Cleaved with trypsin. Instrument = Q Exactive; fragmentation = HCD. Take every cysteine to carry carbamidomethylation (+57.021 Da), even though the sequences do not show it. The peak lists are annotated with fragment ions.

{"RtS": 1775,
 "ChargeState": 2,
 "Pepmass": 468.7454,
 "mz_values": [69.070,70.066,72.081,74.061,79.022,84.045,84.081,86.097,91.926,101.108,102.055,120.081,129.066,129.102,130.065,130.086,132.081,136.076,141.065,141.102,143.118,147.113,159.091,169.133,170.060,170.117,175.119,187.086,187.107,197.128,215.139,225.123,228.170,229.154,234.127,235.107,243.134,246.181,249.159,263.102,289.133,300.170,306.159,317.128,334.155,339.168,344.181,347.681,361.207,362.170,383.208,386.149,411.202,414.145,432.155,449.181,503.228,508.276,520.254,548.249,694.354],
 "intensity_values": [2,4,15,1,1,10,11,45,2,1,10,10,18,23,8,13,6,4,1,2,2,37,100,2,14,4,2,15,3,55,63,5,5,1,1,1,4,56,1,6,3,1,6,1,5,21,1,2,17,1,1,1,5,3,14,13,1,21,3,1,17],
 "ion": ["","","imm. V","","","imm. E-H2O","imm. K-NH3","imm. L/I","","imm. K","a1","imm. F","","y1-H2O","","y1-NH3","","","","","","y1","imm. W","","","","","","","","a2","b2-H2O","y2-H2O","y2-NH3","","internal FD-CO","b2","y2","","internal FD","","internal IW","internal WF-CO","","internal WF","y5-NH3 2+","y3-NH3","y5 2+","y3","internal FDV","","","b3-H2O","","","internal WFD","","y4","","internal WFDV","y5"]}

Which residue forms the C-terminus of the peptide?
Lysine [K].

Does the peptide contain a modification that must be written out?
Modifications to report: none.

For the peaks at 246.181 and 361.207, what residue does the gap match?
The gap is 115.026, which matches aspartate (D), residue mass 115.027.

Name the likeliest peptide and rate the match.
- EIWFDVK | 0.98

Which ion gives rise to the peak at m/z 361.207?
The ion at m/z 361.207 is y3, corresponding to the last 3 residues (DVK), charge 1+.

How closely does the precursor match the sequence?
The m/z calculates to 468.7449, so the error is +1.0 ppm.

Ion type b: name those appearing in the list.
b2.